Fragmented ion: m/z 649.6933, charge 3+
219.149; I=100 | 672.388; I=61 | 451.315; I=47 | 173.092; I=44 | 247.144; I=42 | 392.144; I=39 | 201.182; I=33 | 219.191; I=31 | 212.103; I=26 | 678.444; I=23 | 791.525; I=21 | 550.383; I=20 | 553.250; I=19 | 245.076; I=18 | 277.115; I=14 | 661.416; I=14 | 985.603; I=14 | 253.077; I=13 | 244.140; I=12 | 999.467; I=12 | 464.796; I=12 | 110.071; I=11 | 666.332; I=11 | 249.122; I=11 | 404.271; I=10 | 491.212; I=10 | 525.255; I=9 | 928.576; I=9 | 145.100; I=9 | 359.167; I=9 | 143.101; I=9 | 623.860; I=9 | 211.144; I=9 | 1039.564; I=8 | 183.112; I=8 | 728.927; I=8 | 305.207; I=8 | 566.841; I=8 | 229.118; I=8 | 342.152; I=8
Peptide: VFEDLPNFGHIQVK(+304.21)
ID confidence: secure
Mods: an iTRAQ 8-plex tag on K14
Molecular formula: C84[13C]7H139N22[15N]O24
Monoisotopic mass: 1946.0569 Da
Explained intensity: 74%
Backbone bonds with an ion: 11 of 13
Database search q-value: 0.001
Fragment assignments: 451.315 [y1+] | 550.383 [y2+] | 678.444 [y3+] | 791.525 [y4+] | 928.576 [y5+] | 464.796 [y5++] | 985.603 [y6+] | 566.841 [y7++] | 623.860 [y8++] | 672.388 [y9++] | 728.927 [y10++] | 247.144 [b2+] | 491.212 [b4+] | 661.416 [y3-NH3+] | 219.149 [a2+] | 211.144 [internal-LP] | 212.103 [internal-PN] | 229.118 [internal-DL] | 245.076 [internal-ED] | 249.122 [internal-FE-CO] | 277.115 [internal-FE] | 342.152 [internal-FGH] | 359.167 [internal-PNF] | 392.144 [internal-FED] | 553.250 [internal-PNFGH] | 666.332 [internal-PNFGHI] | 110.071 [imm. H]

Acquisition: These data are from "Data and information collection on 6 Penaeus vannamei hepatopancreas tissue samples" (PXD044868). This sample is of Penaeus vannamei origin. Sample details: material: hepatopancreas; treatment: white spot syndrome virus infection; time: 12 h post infection. The enzyme used for digestion was trypsin. The instrument used was Q Exactive HF.